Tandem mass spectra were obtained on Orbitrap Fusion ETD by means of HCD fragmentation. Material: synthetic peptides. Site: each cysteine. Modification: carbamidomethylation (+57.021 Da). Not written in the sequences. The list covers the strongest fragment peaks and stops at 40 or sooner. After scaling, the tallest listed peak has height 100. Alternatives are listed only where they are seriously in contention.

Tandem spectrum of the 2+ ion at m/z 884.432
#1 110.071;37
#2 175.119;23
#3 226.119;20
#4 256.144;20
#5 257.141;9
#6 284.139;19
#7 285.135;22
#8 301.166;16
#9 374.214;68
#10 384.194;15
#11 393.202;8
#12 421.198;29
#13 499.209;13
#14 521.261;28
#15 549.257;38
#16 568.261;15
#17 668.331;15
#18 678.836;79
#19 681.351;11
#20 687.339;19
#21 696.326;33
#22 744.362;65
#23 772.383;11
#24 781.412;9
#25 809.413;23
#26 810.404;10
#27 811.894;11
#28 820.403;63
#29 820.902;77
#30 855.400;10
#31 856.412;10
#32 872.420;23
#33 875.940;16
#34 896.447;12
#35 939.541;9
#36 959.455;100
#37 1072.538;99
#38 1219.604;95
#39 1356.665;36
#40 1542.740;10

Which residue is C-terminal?
It is arginine (R).

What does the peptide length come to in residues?
Its length is 16 residues.

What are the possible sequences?
GAPWHFLSQGPTDAQR
ID confidence: 99%

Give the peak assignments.
| m/z | ion |
|---|---|
| 175.12 | y1 |
| 374.21 | y3 |
| 687.34 | y6 |
| 744.36 | y7 |
| 872.42 | y8 |
| 959.46 | y9 |
| 1072.54 | y10 |
| 1219.60 | y11 |
| 1356.67 | y12 |
| 678.84 | y12++ |
| 1542.74 | y13 |
| 820.40 | y14++ |
| 226.12 | b3 |
| 549.26 | b5 |
| 696.33 | b6 |
| 809.41 | b7 |
| 896.45 | b8 |
| 855.40 | y8-NH3 |
| 811.89 | y14-NH3++ |
| 521.26 | a5 |
| 668.33 | a6 |
| 781.41 | a7 |
| 256.14 | int. PW-CO |
| 257.14 | int. HF-CO |
| 284.14 | int. PW |
| 285.14 | int. HF |
| 384.19 | int. QGPT |
| 421.20 | int. PWH |
| 568.26 | int. PWHF |
| 681.35 | int. PWHFL |
| 110.07 | immonium H |
| 810.40 | b7 isotope |
| 820.90 | y14++ isotope |
| 856.41 | y8-NH3 isotope |

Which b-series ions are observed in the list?
b3, b5, b6, b7 and b8.